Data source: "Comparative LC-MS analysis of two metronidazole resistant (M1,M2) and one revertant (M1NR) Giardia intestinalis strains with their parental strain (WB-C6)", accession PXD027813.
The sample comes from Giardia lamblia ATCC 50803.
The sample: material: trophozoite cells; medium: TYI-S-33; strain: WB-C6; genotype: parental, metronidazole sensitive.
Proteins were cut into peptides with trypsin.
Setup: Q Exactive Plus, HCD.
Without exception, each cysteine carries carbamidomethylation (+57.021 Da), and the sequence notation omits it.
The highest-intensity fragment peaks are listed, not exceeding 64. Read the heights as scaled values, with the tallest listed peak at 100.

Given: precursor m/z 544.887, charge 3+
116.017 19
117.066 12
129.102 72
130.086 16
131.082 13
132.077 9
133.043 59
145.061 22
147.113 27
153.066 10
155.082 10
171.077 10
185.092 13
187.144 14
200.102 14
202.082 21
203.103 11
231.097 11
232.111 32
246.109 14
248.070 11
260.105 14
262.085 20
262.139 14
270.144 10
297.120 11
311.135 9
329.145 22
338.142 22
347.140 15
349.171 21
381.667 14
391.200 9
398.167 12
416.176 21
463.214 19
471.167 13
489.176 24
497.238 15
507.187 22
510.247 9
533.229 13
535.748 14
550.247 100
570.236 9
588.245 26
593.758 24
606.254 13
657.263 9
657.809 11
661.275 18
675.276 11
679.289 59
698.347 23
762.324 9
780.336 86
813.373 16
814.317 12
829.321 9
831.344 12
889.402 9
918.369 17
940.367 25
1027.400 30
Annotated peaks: 147.113 (y1), 262.139 (y2), 349.171 (y3), 463.214 (y4), 232.111 (y4++), 550.247 (y5), 679.289 (y6), 780.336 (y7), 940.367 (y8), 1027.400 (y9), 145.061 (b2), 246.109 (b3), 507.187 (b5), 606.254 (b6), 129.102 (y1-H2O), 130.086 (y1-NH3), 661.275 (y6-H2O), 762.324 (y7-H2O), 381.667 (y7-H2O++), 329.145 (b4-H2O), 489.176 (b5-H2O), 588.245 (b6-H2O), 675.276 (b7-H2O), 117.066 (a2), 185.092 (internal TT-H2O), 202.082 (internal SN), 203.103 (internal TT), 231.097 (internal TE), 248.070 (internal SC), 260.105 (internal CV), 262.085 (internal TC), 347.140 (internal CVS), 133.043 (imm C(cam))
Sequence: SGTTCVSCTESNSDK
Probability: 0.99
Alternatives: none close
PTMs: only the fixed ones | Elemental formula: C60H101N19O30S2 | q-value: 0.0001 | Protein match: VSP with INR (GL50803_0014586, A0A644F893) | Location: 635-649 | Neutral mass: 1631.639 Da | Order not shown by the fragments: S1-G2, T4-C5